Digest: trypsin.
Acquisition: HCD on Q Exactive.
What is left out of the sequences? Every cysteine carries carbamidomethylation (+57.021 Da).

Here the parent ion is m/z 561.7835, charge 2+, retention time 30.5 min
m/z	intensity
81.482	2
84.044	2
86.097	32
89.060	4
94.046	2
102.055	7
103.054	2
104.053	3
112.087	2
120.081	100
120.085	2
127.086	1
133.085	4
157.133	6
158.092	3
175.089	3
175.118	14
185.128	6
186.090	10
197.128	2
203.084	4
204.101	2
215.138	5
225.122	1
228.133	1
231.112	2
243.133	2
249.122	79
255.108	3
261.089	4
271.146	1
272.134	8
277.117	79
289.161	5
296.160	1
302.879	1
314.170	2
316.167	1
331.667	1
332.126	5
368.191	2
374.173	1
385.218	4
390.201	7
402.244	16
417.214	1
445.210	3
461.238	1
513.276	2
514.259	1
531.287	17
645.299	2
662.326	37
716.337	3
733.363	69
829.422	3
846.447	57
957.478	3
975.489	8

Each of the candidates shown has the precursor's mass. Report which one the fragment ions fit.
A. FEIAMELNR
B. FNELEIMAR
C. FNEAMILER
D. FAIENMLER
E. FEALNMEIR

A, which is FEIAMELNR. Count of matched b and y ions: 12 for A, 2 for B, 2 for C, 5 for D and 7 for E.

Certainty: 99%
Matched peaks:
imm. E-H2O 84.044
imm. L/I 86.097
imm. E 102.055
imm. M 104.053
imm. R-NH3 112.087
imm. F 120.081
IA-CO internal 157.133
y1-NH3 158.092
AM-CO internal 175.089
y1 175.118
IA internal 185.128
AM internal 203.084
EI-CO internal 215.138
EI-H2O internal 225.122
LN internal 228.133
EI internal 243.133
a2 249.122
ME internal 261.089
y2-NH3 272.134
b2 277.117
y2 289.161
EIA-H2O internal 296.160
EIA internal 314.170
IAM internal 316.167
y5 2+ 331.667
AME internal 332.126
MEL internal 374.173
y3-NH3 385.218
b3 390.201
y3 402.244
EIAM internal 445.210
b4 461.238
y4-H2O 513.276
y4-NH3 514.259
y4 531.287
y5-NH3 645.299
y5 662.326
y6-NH3 716.337
y6 733.363
y7-NH3 829.422
y7 846.447
y8-H2O 957.478
y8 975.489